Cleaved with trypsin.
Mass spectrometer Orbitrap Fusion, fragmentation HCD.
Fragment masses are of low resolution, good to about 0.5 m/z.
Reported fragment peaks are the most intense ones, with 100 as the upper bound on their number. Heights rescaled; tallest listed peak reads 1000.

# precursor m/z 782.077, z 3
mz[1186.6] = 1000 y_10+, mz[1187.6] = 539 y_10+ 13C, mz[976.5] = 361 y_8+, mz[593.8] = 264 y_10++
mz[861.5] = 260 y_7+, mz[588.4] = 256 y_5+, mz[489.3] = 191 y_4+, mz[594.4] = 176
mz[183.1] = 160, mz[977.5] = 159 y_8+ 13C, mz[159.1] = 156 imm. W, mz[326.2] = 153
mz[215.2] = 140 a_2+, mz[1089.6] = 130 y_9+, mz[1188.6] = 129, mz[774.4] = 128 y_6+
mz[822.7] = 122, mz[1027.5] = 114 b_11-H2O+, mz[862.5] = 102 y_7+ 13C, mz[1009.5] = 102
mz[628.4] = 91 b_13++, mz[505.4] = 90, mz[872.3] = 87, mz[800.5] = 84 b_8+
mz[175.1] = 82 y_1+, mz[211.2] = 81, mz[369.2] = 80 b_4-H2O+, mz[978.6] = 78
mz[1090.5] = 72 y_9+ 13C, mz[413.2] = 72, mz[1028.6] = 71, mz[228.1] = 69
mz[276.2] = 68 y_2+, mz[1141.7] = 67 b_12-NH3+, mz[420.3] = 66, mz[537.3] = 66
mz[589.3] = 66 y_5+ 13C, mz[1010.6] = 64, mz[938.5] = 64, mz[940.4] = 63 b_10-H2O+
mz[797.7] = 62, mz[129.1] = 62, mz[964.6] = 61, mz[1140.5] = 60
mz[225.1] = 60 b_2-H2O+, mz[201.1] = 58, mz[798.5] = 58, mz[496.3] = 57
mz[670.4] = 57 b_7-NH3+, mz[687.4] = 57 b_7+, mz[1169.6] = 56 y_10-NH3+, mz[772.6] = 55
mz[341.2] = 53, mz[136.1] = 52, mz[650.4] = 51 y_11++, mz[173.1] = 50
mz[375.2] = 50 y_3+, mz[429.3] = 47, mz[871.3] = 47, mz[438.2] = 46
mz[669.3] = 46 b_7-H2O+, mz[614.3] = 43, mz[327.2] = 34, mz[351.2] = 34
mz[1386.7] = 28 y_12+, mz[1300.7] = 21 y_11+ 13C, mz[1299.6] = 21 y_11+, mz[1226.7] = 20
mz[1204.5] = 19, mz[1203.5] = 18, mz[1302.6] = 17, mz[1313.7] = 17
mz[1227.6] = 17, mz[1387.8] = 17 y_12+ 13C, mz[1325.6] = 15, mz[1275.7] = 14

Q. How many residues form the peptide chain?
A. Length: 22 residues.

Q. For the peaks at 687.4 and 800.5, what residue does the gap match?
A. The step is 113.1; leucine or isoleucine (L/I) has residue mass 113.1 and matches it.

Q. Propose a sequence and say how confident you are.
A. ELGSSVNLGTSLPLDSWVNVTR
Certainty: 99%

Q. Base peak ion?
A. m/z 1186.6 = y_10+; the last 10 residues (PLDSWVNVTR), charge 1+.

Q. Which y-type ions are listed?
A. y1, y2, y3, y4, y5, y6, y7, y8, y9, y10, y11 and y12.

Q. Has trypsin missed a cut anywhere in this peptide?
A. Zero.